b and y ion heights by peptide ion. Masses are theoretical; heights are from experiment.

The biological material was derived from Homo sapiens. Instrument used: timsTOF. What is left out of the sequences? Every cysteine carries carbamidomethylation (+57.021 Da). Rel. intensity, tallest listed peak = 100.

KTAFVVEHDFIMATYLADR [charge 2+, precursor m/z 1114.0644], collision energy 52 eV
[1452.6940, 44%] (y(12))
[1027.5208, 49%] (b(9))
[912.4938, 13%] (b(8))
[809.4152, 55%] (y(7))
[646.3923, 100%] (b(6))
[547.3239, 26%] (b(5))
[448.2554, 79%] (b(4))
[290.1459, 58%] (y(2))

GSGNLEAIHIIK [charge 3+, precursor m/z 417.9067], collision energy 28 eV
[936.5877, 65%] (y(8))
[823.5036, 100%] (y(7))
[694.4610, 40%] (y(6))
[623.4239, 42%] (y(5))
[510.3398, 78%] (y(4))
[373.2809, 27%] (y(3))
[255.6736, 96%] (y(4) 2+)

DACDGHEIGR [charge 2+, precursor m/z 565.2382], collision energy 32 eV
[1014.4421, 34%] (y(9))
[955.3574, 25%] (b(9))
[943.4050, 87%] (y(8))
[898.3359, 40%] (b(8))
[785.2519, 29%] (b(7))
[783.3744, 78%] (y(7))
[668.3475, 100%] (y(6))
[656.2093, 48%] (b(6))
[611.3260, 83%] (y(5))
[519.1504, 19%] (b(5))
[474.2671, 46%] (y(4))
[347.1020, 31%] (b(3))
[345.2245, 77%] (y(3))
[232.1404, 22%] (y(2))

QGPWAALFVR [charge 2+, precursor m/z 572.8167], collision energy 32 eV
[959.5461, 35%] (y(8))
[862.4934, 63%] (y(7))
[676.4141, 100%] (y(6))
[605.3770, 47%] (y(5))
[534.3398, 62%] (y(4))
[469.2194, 39%] (b(4))
[421.2558, 44%] (y(3))

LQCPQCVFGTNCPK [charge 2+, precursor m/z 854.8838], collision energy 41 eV
[1467.6178, 31%] (y(12))
[1307.5872, 59%] (y(11))
[1090.4808, 35%] (b(9))
[1082.4757, 63%] (y(9))
[922.4451, 19%] (y(8))
[886.3910, 25%] (b(7))
[823.3767, 42%] (y(7))
[676.3083, 100%] (y(6))
[619.2868, 39%] (y(5))
[518.2391, 65%] (y(4))
[404.1962, 43%] (y(3))
[402.1806, 52%] (b(3))

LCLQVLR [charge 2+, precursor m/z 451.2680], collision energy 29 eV
[788.4447, 50%] (y(6))
[628.4141, 100%] (y(5))
[614.3331, 43%] (b(5))
[515.3300, 70%] (y(4))
[387.2714, 28%] (y(3))
[387.2061, 38%] (b(3))
[288.2030, 27%] (y(2))

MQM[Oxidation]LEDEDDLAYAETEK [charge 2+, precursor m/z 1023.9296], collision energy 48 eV
[1283.5637, 31%] (y(11))
[811.3832, 73%] (y(7))
[740.3461, 55%] (y(6))
[649.2684, 100%] (b(5))
[577.2828, 36%] (y(5))
[520.2258, 60%] (b(4))
[506.2457, 25%] (y(4))
[407.1418, 96%] (b(3))

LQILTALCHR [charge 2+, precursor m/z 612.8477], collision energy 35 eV
[1111.6041, 12%] (y(9))
[983.5455, 57%] (y(8))
[870.4614, 69%] (y(7))
[757.3774, 100%] (y(6))
[753.4869, 27%] (b(7))
[656.3297, 53%] (y(5))
[585.2926, 61%] (y(4))
[569.3657, 20%] (b(5))
[472.2085, 44%] (y(3))
[468.3181, 23%] (b(4))
[355.2340, 41%] (b(3))
[312.1779, 24%] (y(2))
[242.1499, 33%] (b(2))